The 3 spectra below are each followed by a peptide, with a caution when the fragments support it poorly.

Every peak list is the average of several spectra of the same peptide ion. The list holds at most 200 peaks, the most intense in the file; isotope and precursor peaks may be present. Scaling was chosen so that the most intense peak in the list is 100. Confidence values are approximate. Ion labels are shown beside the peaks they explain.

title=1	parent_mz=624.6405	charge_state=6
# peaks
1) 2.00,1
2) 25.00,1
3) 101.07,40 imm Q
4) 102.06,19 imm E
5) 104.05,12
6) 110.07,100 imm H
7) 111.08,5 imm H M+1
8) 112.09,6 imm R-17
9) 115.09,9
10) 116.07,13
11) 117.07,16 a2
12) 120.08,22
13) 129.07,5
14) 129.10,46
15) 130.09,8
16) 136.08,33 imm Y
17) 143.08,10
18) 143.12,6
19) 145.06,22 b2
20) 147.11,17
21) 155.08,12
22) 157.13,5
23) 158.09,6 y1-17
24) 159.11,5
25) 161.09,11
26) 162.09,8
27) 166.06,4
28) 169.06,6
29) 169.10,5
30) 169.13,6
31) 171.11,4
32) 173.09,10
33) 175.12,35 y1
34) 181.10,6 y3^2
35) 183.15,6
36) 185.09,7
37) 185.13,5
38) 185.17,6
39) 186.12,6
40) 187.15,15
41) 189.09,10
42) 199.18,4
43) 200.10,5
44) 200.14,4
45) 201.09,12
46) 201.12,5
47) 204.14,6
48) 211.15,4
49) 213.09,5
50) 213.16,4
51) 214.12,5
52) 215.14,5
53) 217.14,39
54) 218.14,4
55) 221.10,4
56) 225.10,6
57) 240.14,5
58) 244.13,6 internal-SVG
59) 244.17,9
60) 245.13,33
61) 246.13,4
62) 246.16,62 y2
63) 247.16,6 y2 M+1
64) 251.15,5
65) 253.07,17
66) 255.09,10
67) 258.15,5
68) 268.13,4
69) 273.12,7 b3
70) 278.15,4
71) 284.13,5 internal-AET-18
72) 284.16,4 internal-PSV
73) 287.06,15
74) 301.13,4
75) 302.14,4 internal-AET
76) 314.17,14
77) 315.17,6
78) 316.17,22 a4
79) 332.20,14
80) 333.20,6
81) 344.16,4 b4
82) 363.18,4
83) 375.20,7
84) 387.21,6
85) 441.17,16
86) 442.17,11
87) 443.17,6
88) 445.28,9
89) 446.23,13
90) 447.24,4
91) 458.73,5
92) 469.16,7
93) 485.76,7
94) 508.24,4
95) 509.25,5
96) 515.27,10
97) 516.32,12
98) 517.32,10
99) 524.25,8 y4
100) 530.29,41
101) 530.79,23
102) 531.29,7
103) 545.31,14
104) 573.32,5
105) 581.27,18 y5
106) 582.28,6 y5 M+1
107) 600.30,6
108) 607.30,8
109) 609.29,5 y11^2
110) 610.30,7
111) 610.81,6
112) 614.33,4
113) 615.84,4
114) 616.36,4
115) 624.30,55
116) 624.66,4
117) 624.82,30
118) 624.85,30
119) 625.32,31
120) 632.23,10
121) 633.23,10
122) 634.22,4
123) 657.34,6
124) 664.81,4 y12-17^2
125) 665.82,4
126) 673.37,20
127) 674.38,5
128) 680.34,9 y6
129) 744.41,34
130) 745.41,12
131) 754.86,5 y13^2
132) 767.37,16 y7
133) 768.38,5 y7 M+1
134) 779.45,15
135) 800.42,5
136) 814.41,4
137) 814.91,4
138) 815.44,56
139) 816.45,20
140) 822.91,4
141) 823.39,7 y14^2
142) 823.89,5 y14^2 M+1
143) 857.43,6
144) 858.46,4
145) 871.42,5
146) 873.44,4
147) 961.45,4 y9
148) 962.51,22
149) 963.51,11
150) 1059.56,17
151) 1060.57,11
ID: SGQAETLADHEGRHLLPSVVHYQQQGHSVGYDAR - good, 90%
Molecular formula: C160H244N52O53 | Theoretical neutral mass: 3741.7996 Da

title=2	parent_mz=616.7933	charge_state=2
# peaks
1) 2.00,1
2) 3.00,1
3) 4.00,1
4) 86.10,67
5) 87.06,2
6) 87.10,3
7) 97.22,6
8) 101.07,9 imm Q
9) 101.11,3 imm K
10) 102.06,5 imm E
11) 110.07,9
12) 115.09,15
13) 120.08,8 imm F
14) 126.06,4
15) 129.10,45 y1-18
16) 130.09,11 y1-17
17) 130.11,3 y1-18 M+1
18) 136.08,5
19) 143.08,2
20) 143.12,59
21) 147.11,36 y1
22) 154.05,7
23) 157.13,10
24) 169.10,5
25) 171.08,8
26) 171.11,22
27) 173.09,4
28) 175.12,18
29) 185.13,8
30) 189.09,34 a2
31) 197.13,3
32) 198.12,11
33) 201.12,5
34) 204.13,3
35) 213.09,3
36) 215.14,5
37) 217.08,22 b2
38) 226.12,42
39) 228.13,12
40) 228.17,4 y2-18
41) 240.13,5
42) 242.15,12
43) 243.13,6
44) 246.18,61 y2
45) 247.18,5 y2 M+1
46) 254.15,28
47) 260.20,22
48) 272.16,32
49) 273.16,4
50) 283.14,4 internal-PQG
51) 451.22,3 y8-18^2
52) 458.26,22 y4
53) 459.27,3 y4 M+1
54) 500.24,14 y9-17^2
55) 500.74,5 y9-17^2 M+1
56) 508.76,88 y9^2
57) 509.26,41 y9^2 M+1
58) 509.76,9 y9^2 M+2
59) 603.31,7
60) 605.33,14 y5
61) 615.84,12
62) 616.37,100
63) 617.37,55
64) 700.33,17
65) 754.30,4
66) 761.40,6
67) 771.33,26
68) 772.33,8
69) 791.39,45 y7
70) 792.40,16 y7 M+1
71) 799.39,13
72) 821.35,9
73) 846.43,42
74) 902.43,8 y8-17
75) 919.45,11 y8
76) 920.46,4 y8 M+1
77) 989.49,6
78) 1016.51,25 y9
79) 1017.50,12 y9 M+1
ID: SEPQGEFPDVK - firm, 99%
Molecular formula: C54H81N13O20 | Theoretical neutral mass: 1231.5721 Da

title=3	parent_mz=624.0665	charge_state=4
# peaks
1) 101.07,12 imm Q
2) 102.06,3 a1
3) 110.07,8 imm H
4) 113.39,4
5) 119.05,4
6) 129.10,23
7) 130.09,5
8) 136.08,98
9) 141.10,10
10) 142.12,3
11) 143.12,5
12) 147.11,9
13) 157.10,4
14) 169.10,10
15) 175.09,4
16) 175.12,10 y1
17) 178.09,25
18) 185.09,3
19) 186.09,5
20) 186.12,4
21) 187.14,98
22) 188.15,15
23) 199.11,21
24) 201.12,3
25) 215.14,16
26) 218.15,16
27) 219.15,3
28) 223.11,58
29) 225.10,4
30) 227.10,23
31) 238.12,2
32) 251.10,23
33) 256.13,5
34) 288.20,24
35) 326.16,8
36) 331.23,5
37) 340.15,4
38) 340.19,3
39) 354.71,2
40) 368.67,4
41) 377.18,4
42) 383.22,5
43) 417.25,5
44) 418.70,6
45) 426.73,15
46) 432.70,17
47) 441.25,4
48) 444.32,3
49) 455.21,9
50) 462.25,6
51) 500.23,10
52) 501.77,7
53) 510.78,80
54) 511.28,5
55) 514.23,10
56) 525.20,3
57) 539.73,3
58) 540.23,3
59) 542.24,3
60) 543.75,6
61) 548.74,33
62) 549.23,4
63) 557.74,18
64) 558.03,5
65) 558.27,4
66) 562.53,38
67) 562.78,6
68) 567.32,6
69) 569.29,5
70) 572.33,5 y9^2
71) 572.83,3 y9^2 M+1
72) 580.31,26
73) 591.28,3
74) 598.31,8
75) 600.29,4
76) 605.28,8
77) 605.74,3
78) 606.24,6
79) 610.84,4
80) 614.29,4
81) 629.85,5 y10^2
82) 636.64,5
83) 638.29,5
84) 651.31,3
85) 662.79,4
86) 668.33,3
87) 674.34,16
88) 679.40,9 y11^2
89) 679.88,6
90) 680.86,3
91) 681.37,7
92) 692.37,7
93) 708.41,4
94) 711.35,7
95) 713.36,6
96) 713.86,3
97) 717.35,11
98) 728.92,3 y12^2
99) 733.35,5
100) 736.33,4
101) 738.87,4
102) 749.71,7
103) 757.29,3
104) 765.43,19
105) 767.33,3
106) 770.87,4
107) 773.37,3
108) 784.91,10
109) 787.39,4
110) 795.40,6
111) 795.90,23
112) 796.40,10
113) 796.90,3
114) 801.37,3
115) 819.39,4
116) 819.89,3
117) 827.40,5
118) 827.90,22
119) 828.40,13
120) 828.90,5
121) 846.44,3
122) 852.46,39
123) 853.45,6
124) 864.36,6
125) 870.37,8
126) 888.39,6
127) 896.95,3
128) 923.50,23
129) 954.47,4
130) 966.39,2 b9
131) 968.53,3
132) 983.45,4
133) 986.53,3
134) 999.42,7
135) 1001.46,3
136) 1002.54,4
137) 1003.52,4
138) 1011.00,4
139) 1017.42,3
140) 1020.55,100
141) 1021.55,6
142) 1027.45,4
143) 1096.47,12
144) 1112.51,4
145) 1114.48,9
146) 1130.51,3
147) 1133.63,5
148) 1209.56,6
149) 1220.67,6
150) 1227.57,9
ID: [Acetyl]-SEQHAQGADAVVDLNNELKTRR - tentative, 60%

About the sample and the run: Sample from Escherichia coli. Spectra were acquired by HCD fragmentation.